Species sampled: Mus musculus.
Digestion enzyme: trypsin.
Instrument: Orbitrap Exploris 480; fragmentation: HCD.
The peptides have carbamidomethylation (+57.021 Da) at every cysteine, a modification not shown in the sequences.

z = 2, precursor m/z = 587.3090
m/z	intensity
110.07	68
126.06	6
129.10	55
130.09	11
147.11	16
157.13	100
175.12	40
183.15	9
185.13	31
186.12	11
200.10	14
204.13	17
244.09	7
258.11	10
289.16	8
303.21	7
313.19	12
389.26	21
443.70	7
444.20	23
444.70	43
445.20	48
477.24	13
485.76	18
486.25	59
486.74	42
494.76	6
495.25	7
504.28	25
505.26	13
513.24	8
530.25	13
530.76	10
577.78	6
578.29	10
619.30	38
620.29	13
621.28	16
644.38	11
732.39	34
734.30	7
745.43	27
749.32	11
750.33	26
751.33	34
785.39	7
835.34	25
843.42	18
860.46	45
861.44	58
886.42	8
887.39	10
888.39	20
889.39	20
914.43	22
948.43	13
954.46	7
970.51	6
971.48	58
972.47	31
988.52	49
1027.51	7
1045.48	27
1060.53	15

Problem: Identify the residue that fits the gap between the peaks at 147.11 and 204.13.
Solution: The residue matching the gap of 57.02 is glycine (G), residue mass 57.02.

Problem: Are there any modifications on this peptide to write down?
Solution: No, there is none to report.

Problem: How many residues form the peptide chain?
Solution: 11 residues in total.

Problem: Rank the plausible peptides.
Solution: LAQELDDGKGK
Assignment confidence: secure, 99%
Other contenders: none in contention

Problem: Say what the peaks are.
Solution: y1-18 = 129.10, y1-17 = 130.09, y1 = 147.11, a2 = 157.13, b2 = 185.13, y2-18 = 186.12, int AQ = 200.10, y2 = 204.13, int QE = 258.11, b3 = 313.19, y4 = 389.26, b9-17^2 = 477.24, y9-18^2 = 486.25, y9-17^2 = 486.74, y9^2 = 495.25, y5 = 504.28, b10-18^2 = 505.26, y10^2 = 530.76, y6 = 619.30, y7 = 732.39, y8-18 = 843.42, y8 = 861.44, y9-18 = 971.48, y9-17 = 972.47, b10 = 1027.51, y10 = 1060.53
Further peaks fit a co-eluting peptide: KPITDDDVDR/2 at m/z 587.29, with y1 = 175.12, y6 = 734.30, y7 = 835.34, y8 = 948.43, y9 = 1045.48